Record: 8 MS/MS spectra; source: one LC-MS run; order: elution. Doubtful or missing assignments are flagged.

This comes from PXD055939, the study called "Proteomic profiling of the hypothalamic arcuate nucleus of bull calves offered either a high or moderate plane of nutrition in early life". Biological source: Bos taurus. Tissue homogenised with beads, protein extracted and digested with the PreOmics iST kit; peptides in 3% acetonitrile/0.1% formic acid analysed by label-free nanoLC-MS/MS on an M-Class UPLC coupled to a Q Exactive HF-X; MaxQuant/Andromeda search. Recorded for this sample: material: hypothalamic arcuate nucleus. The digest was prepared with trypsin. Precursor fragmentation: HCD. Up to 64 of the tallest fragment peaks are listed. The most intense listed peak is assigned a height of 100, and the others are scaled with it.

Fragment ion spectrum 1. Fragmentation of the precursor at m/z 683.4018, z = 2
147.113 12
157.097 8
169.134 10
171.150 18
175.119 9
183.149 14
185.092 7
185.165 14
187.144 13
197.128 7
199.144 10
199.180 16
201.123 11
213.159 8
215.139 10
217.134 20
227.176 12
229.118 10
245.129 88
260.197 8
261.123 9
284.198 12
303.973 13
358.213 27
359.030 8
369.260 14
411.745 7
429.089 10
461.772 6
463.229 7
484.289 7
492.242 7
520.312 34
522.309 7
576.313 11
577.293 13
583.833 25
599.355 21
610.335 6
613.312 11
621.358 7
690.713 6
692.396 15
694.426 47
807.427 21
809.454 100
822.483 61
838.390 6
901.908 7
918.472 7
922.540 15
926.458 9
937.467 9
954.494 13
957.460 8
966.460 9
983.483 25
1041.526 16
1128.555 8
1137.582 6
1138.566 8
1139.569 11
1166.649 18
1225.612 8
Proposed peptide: VVPFIPVEHISK selected as M+1 (prob. 65%)
Peaks accounted for:
147.113 12 y1
157.097 8 n/a
169.134 10 n/a
171.150 18 a2
175.119 9 n/a
183.149 14 n/a
185.092 7 n/a
185.165 14 n/a
187.144 13 n/a
197.128 7 n/a
199.144 10 b2
199.180 16 n/a
201.123 11 n/a
213.159 8 n/a
215.139 10 n/a
217.134 20 n/a
227.176 12 n/a
229.118 10 n/a
245.129 88 n/a
260.197 8 n/a
261.123 9 n/a
284.198 12 n/a
303.973 13 n/a
358.213 27 int PFI
359.030 8 n/a
369.260 14 n/a
411.745 7 n/a
429.089 10 n/a
461.772 6 y8++
463.229 7 int PVEH
484.289 7 y4
492.242 7 n/a
520.312 34 n/a
522.309 7 n/a
576.313 11 int PVEHI
577.293 13 n/a
583.833 25 y10++
599.355 21 n/a
610.335 6 n/a
613.312 11 n/a
621.358 7 n/a
690.713 6 n/a
692.396 15 n/a
694.426 47 n/a
807.427 21 n/a
809.454 100 y7
822.483 61 n/a
838.390 6 n/a
901.908 7 n/a
918.472 7 n/a
922.540 15 y8
926.458 9 n/a
937.467 9 n/a
954.494 13 n/a
957.460 8 n/a
966.460 9 n/a
983.483 25 n/a
1041.526 16 n/a
1128.555 8 n/a
1137.582 6 n/a
1138.566 8 n/a
1139.569 11 n/a
1166.649 18 y10
1225.612 8 n/a

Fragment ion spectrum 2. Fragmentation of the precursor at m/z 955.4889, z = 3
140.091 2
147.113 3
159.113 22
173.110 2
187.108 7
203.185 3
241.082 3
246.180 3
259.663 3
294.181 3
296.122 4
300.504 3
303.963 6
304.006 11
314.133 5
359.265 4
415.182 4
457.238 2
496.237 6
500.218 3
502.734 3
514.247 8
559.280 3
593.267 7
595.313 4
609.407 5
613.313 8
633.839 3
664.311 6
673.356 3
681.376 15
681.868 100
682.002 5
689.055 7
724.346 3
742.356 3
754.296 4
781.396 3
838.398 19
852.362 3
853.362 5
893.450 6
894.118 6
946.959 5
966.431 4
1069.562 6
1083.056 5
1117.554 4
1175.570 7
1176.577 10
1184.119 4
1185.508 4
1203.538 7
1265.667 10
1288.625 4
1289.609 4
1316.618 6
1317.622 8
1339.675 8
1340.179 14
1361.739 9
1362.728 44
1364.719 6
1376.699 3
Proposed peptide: SVPSETVVEESSTGLPPVTDEN(deam)HIIVK (prob. 85%)
Formula: C124H202N30O47
Mass error: +3.8 ppm
Share of listed intensity explained: 51%
Order taken from the database: S1-V2, P3-V7, V8-L15, P17-V18, T19-N22, H23-I24
Peaks accounted for:
140.091 2 n/a
147.113 3 y1
159.113 22 a2
173.110 2 n/a
187.108 7 b2
203.185 3 n/a
241.082 3 n/a
246.180 3 y2
259.663 3 n/a
294.181 3 int PPV
296.122 4 int PSE-H2O
300.504 3 n/a
303.963 6 n/a
304.006 11 n/a
314.133 5 int PSE
359.265 4 y3
415.182 4 int PSET
457.238 2 n/a
496.237 6 n/a
500.218 3 n/a
502.734 3 n/a
514.247 8 n/a
559.280 3 n/a
593.267 7 n/a
595.313 4 n/a
609.407 5 y5
613.313 8 n/a
633.839 3 n/a
664.311 6 n/a
673.356 3 y12-NH3++
681.376 15 n/a
681.868 100 y12++
682.002 5 n/a
689.055 7 n/a
724.346 3 n/a
742.356 3 n/a
754.296 4 n/a
781.396 3 n/a
838.398 19 n/a
852.362 3 n/a
853.362 5 n/a
893.450 6 y25+++
894.118 6 n/a
946.959 5 n/a
966.431 4 n/a
1069.562 6 y9
1083.056 5 y20++
1117.554 4 n/a
1175.570 7 n/a
1176.577 10 n/a
1184.119 4 n/a
1185.508 4 n/a
1203.538 7 n/a
1265.667 10 y11
1288.625 4 n/a
1289.609 4 n/a
1316.618 6 n/a
1317.622 8 n/a
1339.675 8 y25++
1340.179 14 y25++ 13C
1361.739 9 n/a
1362.728 44 y12
1364.719 6 n/a
1376.699 3 n/a

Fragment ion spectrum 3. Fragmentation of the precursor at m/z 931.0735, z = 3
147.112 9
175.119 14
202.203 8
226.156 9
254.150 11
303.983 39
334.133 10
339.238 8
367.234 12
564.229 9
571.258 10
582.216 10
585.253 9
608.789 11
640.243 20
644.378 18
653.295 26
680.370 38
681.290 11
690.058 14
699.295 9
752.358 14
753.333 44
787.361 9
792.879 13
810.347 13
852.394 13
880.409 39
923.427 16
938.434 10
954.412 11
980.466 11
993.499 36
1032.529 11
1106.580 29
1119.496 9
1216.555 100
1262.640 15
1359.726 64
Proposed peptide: YDATMVEINPMVEDSDGAVLC(cam)M(ox)DAK selected as M+1 (prob. 90%)
Formula: C115H184N28O44S4
Share of listed intensity explained: 23%
Order taken from the database: Y1-M5, N9-D16, G17-A18, C21-A24
Peaks accounted for:
147.112 9 y1
175.119 14 n/a
202.203 8 n/a
226.156 9 n/a
254.150 11 n/a
303.983 39 n/a
334.133 10 n/a
339.238 8 n/a
367.234 12 n/a
564.229 9 n/a
571.258 10 n/a
582.216 10 b5
585.253 9 n/a
608.789 11 n/a
640.243 20 y5
644.378 18 n/a
653.295 26 a6
680.370 38 n/a
681.290 11 b6
690.058 14 n/a
699.295 9 n/a
752.358 14 n/a
753.333 44 y6
787.361 9 n/a
792.879 13 n/a
810.347 13 b7
852.394 13 y7
880.409 39 n/a
923.427 16 b8
938.434 10 n/a
954.412 11 n/a
980.466 11 y9
993.499 36 n/a
1032.529 11 n/a
1106.580 29 n/a
1119.496 9 n/a
1216.555 100 n/a
1262.640 15 n/a
1359.726 64 n/a

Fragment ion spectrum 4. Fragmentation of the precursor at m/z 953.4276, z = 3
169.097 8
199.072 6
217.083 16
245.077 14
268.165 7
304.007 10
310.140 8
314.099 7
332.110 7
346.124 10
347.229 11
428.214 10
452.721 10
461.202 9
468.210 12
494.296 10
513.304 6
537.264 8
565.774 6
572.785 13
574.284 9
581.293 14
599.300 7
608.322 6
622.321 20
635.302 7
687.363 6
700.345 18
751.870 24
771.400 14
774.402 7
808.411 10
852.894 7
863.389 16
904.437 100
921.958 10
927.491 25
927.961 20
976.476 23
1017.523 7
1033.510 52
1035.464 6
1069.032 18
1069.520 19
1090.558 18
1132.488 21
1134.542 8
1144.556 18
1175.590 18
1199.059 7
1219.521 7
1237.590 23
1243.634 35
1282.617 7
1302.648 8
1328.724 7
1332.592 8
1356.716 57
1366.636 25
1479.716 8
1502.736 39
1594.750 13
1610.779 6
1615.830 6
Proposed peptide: DESEEMAPNPFSQLTDQELEEYKK selected as M+1 (prob. 90%)
Formula: C122H185N29O48S
Share of listed intensity explained: 19%
Order taken from the database: D1-E2, P8-N9, P10-F11, S12-L14, T15-K24
Peaks accounted for:
169.097 8 n/a
199.072 6 n/a
217.083 16 a2
245.077 14 b2
268.165 7 n/a
304.007 10 n/a
310.140 8 n/a
314.099 7 b3-H2O
332.110 7 b3
346.124 10 n/a
347.229 11 n/a
428.214 10 n/a
452.721 10 n/a
461.202 9 n/a
468.210 12 n/a
494.296 10 n/a
513.304 6 n/a
537.264 8 n/a
565.774 6 n/a
572.785 13 n/a
574.284 9 n/a
581.293 14 n/a
599.300 7 n/a
608.322 6 n/a
622.321 20 n/a
635.302 7 n/a
687.363 6 n/a
700.345 18 n/a
751.870 24 n/a
771.400 14 n/a
774.402 7 n/a
808.411 10 n/a
852.894 7 n/a
863.389 16 n/a
904.437 100 n/a
921.958 10 n/a
927.491 25 n/a
927.961 20 y15++
976.476 23 y16-NH3++
1017.523 7 n/a
1033.510 52 y17++
1035.464 6 n/a
1069.032 18 y18++
1069.520 19 n/a
1090.558 18 n/a
1132.488 21 n/a
1134.542 8 y19++
1144.556 18 n/a
1175.590 18 n/a
1199.059 7 y20++
1219.521 7 n/a
1237.590 23 n/a
1243.634 35 n/a
1282.617 7 y10
1302.648 8 n/a
1328.724 7 n/a
1332.592 8 n/a
1356.716 57 n/a
1366.636 25 n/a
1479.716 8 n/a
1502.736 39 n/a
1594.750 13 n/a
1610.779 6 y13
1615.830 6 n/a

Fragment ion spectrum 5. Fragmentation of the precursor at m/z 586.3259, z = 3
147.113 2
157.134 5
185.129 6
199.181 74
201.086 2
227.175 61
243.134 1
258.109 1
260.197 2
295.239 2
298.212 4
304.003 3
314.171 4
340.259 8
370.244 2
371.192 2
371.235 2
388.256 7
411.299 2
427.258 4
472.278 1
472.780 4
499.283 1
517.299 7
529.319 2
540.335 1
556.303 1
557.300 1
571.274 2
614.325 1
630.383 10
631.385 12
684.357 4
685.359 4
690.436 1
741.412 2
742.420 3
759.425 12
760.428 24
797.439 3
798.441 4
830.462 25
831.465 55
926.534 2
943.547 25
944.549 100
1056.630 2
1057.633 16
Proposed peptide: QNAEKQLLVAKEGAEK selected as M+1 (prob. 40%)
Peaks accounted for:
147.113 2 y1
157.134 5 n/a
185.129 6 n/a
199.181 74 n/a
201.086 2 n/a
227.175 61 n/a
243.134 1 n/a
258.109 1 int EGA
260.197 2 n/a
295.239 2 n/a
298.212 4 n/a
304.003 3 n/a
314.171 4 n/a
340.259 8 n/a
370.244 2 n/a
371.192 2 n/a
371.235 2 n/a
388.256 7 n/a
411.299 2 n/a
427.258 4 n/a
472.278 1 n/a
472.780 4 y9++
499.283 1 n/a
517.299 7 n/a
529.319 2 y10++
540.335 1 n/a
556.303 1 n/a
557.300 1 n/a
571.274 2 n/a
614.325 1 n/a
630.383 10 n/a
631.385 12 n/a
684.357 4 n/a
685.359 4 n/a
690.436 1 n/a
741.412 2 n/a
742.420 3 n/a
759.425 12 n/a
760.428 24 n/a
797.439 3 n/a
798.441 4 n/a
830.462 25 n/a
831.465 55 y8
926.534 2 y9-H2O
943.547 25 n/a
944.549 100 y9
1056.630 2 n/a
1057.633 16 y10

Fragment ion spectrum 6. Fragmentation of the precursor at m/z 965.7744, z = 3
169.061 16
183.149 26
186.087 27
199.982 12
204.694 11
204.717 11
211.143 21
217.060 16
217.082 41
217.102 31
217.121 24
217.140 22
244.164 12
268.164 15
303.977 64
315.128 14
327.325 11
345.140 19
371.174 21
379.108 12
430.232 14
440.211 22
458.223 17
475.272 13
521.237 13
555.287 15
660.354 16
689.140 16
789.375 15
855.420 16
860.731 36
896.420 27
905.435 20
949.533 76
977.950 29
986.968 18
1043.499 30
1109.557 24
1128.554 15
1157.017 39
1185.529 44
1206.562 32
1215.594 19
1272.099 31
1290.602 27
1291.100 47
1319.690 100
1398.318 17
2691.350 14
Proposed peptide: GQEPLGPGALQFVLHDDDDVEEEC(cam)PK selected as M+1 (prob. 60%)
Peaks accounted for:
169.061 16 b2-NH3
183.149 26 n/a
186.087 27 b2
199.982 12 n/a
204.694 11 n/a
204.717 11 n/a
211.143 21 n/a
217.060 16 n/a
217.082 41 n/a
217.102 31 n/a
217.121 24 n/a
217.140 22 n/a
244.164 12 y2
268.164 15 n/a
303.977 64 n/a
315.128 14 b3
327.325 11 n/a
345.140 19 n/a
371.174 21 n/a
379.108 12 n/a
430.232 14 n/a
440.211 22 n/a
458.223 17 n/a
475.272 13 n/a
521.237 13 n/a
555.287 15 n/a
660.354 16 n/a
689.140 16 n/a
789.375 15 n/a
855.420 16 n/a
860.731 36 y23+++
896.420 27 n/a
905.435 20 n/a
949.533 76 n/a
977.950 29 n/a
986.968 18 n/a
1043.499 30 b20-H2O++
1109.557 24 n/a
1128.554 15 n/a
1157.017 39 y20++
1185.529 44 y21++
1206.562 32 n/a
1215.594 19 n/a
1272.099 31 n/a
1290.602 27 y23++
1291.100 47 y23++ 13C
1319.690 100 n/a
1398.318 17 n/a
2691.350 14 n/a

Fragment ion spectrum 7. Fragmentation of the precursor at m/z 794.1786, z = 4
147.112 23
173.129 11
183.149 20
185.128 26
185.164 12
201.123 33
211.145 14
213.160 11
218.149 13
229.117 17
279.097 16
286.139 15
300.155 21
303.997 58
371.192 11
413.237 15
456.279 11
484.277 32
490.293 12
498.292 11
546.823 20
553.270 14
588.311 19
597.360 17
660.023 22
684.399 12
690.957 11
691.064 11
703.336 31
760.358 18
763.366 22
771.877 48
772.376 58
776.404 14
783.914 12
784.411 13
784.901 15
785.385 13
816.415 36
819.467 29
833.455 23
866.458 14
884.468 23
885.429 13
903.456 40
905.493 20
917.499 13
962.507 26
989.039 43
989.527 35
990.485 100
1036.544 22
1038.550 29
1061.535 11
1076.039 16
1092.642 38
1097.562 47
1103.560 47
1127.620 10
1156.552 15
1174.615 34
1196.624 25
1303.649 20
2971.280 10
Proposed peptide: VLHLEAGVYDVPITVTDSGNPPLSHTSIIK selected as M+1 (prob. 90%)
Formula: C143H230N36O45
Share of listed intensity explained: 23%
Order taken from the database: V1-L2, H3-V8, Y9-D10, P12-T14, T16-N20, P22-I29
Peaks accounted for:
147.112 23 y1
173.129 11 n/a
183.149 20 n/a
185.128 26 n/a
185.164 12 a2
201.123 33 n/a
211.145 14 n/a
213.160 11 b2
218.149 13 n/a
229.117 17 n/a
279.097 16 n/a
286.139 15 n/a
300.155 21 n/a
303.997 58 n/a
371.192 11 int LEAG
413.237 15 n/a
456.279 11 n/a
484.277 32 n/a
490.293 12 n/a
498.292 11 y9++
546.823 20 y10++
553.270 14 n/a
588.311 19 n/a
597.360 17 n/a
660.023 22 n/a
684.399 12 n/a
690.957 11 n/a
691.064 11 n/a
703.336 31 n/a
760.358 18 n/a
763.366 22 n/a
771.877 48 n/a
772.376 58 n/a
776.404 14 n/a
783.914 12 y15++
784.411 13 y15++ 13C
784.901 15 n/a
785.385 13 n/a
816.415 36 n/a
819.467 29 b8
833.455 23 y16++
866.458 14 n/a
884.468 23 n/a
885.429 13 n/a
903.456 40 n/a
905.493 20 n/a
917.499 13 n/a
962.507 26 n/a
989.039 43 y19++
989.527 35 n/a
990.485 100 n/a
1036.544 22 n/a
1038.550 29 y20++
1061.535 11 n/a
1076.039 16 n/a
1092.642 38 y10
1097.562 47 b10
1103.560 47 n/a
1127.620 10 n/a
1156.552 15 n/a
1174.615 34 n/a
1196.624 25 b11
1303.649 20 n/a
2971.280 10 n/a

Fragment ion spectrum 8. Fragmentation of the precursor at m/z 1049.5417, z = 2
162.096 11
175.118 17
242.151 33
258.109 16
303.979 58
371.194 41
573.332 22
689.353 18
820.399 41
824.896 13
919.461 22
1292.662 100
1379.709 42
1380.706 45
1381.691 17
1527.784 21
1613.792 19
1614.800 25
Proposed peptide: IQELSFSPYLVSC(cam)PTISR selected as M+1 (prob. 99%)
Formula: C94H149N23O29S
Share of listed intensity explained: 76%
Order taken from the database: I1-Q2, S5-F6, P8-L10, S12-C13, P14-S17
Peaks accounted for:
162.096 11 n/a
175.118 17 y1
242.151 33 b2
258.109 16 int QE
303.979 58 n/a
371.194 41 b3
573.332 22 y5
689.353 18 n/a
820.399 41 y7
824.896 13 n/a
919.461 22 y8
1292.662 100 y11
1379.709 42 y12
1380.706 45 y12 13C
1381.691 17 n/a
1527.784 21 n/a
1613.792 19 y14
1614.800 25 y14 13C